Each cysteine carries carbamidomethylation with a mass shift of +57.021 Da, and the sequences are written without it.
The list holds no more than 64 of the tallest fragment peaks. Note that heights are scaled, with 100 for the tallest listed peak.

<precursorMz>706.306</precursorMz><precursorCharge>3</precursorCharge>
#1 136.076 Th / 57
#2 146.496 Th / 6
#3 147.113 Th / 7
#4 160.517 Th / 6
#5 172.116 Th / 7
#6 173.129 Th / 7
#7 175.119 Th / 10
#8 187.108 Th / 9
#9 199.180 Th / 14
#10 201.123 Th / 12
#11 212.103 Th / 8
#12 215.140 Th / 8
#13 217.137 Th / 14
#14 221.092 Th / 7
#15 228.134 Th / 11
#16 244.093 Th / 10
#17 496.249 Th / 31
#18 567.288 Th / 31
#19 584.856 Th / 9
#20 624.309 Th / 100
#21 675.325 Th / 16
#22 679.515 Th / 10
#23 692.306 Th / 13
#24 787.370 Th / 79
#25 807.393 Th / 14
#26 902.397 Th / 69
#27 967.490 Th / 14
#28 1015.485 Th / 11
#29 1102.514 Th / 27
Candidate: MINEFGYCSLDYGAAYSR - almost certain
PTMs: only the fixed ones
Formula: C93H133N23O30S2
Backbone bonds with an ion: 9 of 17
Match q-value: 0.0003
Protein: Titin (Ttn, A2ASS6)
Position in protein: 1759-1776
Taxon: Mus musculus
Precursor neutral mass: 2115.896 Da
Order not fixed by the main ion series: M1-G6, Y7-C8, A15-S17
Annotated peaks:
175.119: y1 +R
496.249: y4 +AYS
567.288: y5 +A
624.309: y6 +G
787.370: y7 +Y
902.397: y8 +D
1015.485: y9 +L
1102.514: y10 +S
692.306: b6
217.137: a2
173.129: int SL-CO
201.123: int SL
221.092: int GY
228.134: int IN
244.093: int NE
136.076: imm. Y

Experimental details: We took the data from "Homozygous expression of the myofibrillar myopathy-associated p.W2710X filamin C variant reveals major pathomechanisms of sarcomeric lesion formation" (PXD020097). The sample comes from Mus musculus. Experimental condition: material: soleus muscle fiber sarcoplasm, laser-microdissected; extract: tryptic digest. The protein sample was treated with trypsin for digestion. Instrument = Q Exactive.